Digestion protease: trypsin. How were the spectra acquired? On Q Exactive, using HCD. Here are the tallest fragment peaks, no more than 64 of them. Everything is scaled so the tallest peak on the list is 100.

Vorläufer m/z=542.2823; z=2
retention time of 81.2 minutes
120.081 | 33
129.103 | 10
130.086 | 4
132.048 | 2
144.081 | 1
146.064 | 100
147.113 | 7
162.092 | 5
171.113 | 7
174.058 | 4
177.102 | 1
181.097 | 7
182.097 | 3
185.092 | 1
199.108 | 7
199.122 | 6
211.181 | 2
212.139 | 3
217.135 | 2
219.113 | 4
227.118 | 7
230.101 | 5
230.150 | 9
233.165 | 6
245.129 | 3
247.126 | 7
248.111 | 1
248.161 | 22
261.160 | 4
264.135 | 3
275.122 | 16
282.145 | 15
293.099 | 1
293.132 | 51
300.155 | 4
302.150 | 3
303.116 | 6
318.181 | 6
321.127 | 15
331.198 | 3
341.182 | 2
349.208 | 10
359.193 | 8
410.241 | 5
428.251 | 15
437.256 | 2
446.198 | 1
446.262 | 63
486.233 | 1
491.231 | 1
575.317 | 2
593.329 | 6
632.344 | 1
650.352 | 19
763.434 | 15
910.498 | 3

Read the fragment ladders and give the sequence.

The neutral mass is 1082.550 Da for the 2+ precursor at m/z 542.2823.

y ladder from the C-terminus, baseline water + proton = 19.018:
y1 147.113: +128.095 = K
y2 248.161: +101.048 = T
y3 349.208: +101.047 = T
y4 446.262: +97.054 = P
y5 593.329: +147.067 = F
y6 650.352: +57.023 = G
y7 763.434: +113.082 = L/I
y8 910.498: +147.064 = F
What is left from the last y ion to MH+: 173.06 = M(+15.99) with the terminal +26.02

From the N-terminus, the b series, with one proton (1.007) as its origin:
b1 174.058: +173.051 = M(+15.99) with the terminal +26.02
b2 321.127: +147.069 = F
b4 491.231: +170.104 = possibly A + V, or G + L/I (order not shown)

Record: peptide [Delta:H(2)C(2)]-M[Oxidation]FLGFPTTK, matched; mass 1082.547 Da, calculated. The ladders do not distinguish L from I.

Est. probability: 0.90
Fragment assignments: 147.113 -> y1 +K | 248.161 -> y2 +T | 349.208 -> y3 +T | 446.262 -> y4 +P | 593.329 -> y5 +F | 650.352 -> y6 +G | 763.434 -> y7 +L | 910.498 -> y8 +F | 174.058 -> b1 +[Delta:H(2)C(2)]-M[Oxidation] | 321.127 -> b2 +F | 491.231 -> b4 +LG | 129.103 -> y1-H2O | 130.086 -> y1-NH3 | 230.150 -> y2-H2O | 331.198 -> y3-H2O | 428.251 -> y4-H2O | 575.317 -> y5-H2O | 632.344 -> y6-H2O | 303.116 -> b2-H2O | 146.064 -> a1 | 293.132 -> a2 | 171.113 -> int. LG | 181.097 -> int. PT-H2O | 199.108 -> int. PT | 217.135 -> int. FP-CO | 233.165 -> int. FL-CO | 245.129 -> int. FP | 261.160 -> int. FL | 282.145 -> int. PTT-H2O | 300.155 -> int. PTT | 302.150 -> int. GFP | 318.181 -> int. FLG | 120.081 -> immonium F